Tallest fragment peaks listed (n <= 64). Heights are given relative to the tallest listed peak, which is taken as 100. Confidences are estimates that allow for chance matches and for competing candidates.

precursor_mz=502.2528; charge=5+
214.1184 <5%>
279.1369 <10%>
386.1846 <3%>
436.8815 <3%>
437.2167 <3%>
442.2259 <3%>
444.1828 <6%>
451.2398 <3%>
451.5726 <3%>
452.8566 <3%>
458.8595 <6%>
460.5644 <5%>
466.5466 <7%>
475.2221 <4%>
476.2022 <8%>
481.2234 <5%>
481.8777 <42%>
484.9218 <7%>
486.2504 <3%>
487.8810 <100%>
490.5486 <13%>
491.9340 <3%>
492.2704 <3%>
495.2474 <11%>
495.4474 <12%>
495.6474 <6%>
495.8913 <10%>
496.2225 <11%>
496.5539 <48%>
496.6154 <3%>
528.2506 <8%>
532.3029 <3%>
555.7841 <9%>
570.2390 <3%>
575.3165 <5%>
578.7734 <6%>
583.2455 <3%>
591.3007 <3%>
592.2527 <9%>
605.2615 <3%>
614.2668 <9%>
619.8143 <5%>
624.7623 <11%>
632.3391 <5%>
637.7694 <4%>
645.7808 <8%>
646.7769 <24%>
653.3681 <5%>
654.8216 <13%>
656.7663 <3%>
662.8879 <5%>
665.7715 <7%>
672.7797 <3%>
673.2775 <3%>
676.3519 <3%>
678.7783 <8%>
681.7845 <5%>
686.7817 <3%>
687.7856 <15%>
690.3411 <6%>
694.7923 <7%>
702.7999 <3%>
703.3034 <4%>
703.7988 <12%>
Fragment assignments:
* 442.2259 = y7 2+
* 528.2506 = y9 2+ +GD
* 578.7734 = y10 2+ +T
* 386.1846 = y10 3+
* 555.7841 = b10 2+
* 591.3007 = b11 2+ +A
* 619.8143 = b12 2+ +G
* 676.3519 = b13 2+ +L
* 451.2398 = b13 3+
* 484.9218 = b14 3+ +T
* 654.8216 = y12-H2O 2+
* 690.3411 = y13-H2O 2+
* 451.5726 = b13 3+ isotope
Likeliest peptide: KIDDHM[+15.9949]GIAIAGLTGDGRSLC[+57.0215]KY
ID confidence: 90%
Also possible: none in contention
Mods: oxidation on M6 and carbamidomethylation on C21
Elemental formula: C106H175N31O35S2
Mass error: -1.3 ppm
Cleavages seen: 6 of 22
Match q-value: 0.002
Protein's organism: Chlamydomonas reinhardtii

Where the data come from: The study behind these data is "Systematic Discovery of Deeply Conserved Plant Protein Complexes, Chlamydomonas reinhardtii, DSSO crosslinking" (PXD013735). organism=Chlamydomonas reinhardtii. The sample: run type: fraction series; strain: UTEX 90; material: whole-cell native extract; treatment: DSSO crosslinking (0.5 mM, 1 hour); extract: size exclusion chromatography fraction of native extract; fraction: SEC fraction 16. enzyme=chymotrypsin. Instrument: Orbitrap Fusion Lumos; fragmentation: CID.